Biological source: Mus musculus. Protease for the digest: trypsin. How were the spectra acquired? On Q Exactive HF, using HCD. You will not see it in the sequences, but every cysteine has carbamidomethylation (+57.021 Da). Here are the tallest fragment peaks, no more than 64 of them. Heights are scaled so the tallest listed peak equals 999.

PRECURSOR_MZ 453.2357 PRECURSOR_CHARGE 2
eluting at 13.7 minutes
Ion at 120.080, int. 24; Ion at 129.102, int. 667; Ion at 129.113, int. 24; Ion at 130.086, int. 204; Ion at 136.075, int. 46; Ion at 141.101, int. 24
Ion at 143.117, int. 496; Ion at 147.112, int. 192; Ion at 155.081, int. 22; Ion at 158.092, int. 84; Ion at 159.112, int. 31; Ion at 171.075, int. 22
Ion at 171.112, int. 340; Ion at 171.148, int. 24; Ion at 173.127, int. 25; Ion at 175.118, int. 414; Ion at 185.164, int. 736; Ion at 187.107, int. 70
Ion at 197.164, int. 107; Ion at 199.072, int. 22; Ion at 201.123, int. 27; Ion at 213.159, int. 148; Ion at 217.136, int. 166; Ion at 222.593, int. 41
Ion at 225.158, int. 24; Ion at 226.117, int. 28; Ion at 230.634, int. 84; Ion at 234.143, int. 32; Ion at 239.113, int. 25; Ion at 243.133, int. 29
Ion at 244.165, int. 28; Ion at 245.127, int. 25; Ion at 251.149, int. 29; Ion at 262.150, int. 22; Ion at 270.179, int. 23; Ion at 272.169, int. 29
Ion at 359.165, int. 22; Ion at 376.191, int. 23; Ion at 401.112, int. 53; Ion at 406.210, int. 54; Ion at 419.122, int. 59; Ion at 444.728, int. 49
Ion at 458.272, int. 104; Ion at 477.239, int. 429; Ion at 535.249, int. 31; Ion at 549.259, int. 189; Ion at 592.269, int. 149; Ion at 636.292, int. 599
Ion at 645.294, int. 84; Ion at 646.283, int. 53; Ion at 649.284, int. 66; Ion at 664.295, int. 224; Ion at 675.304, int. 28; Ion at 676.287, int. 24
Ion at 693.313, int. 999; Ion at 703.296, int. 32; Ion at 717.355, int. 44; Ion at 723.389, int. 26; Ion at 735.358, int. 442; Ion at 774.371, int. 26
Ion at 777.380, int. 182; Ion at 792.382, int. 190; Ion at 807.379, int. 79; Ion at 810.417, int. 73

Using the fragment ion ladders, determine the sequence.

Precursor m/z 453.2357, charge 2+, neutral mass 904.457 Da.

y-ion series, C-terminus onward, starting at 19.018 (water plus a proton):
y1 175.118: +156.100 = R
y2 262.150: +87.032 = S
y3 376.191: +114.041 = N
y4 477.239: +101.048 = T
y5 592.269: +115.030 = D
y6 693.313: +101.044 = T
y7 792.382: +99.069 = V
From the last y ion to the intact peptide (MH+): 113.08 = L/I

The match is IVTDTNSR (calculated mass 904.461 Da). Caveat: nothing in these steps tells L from I.

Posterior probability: 0.99
Ions assigned:
175.12 y1
262.15 y2
376.19 y3
477.24 y4
592.27 y5
693.31 y6
792.38 y7
213.16 b2
158.09 y1-NH3
245.13 y2-NH3
359.17 y3-NH3
675.30 y6-H2O
676.29 y6-NH3
774.37 y7-H2O
185.16 a2
444.73 parent-NH3²⁺
129.11 imm. R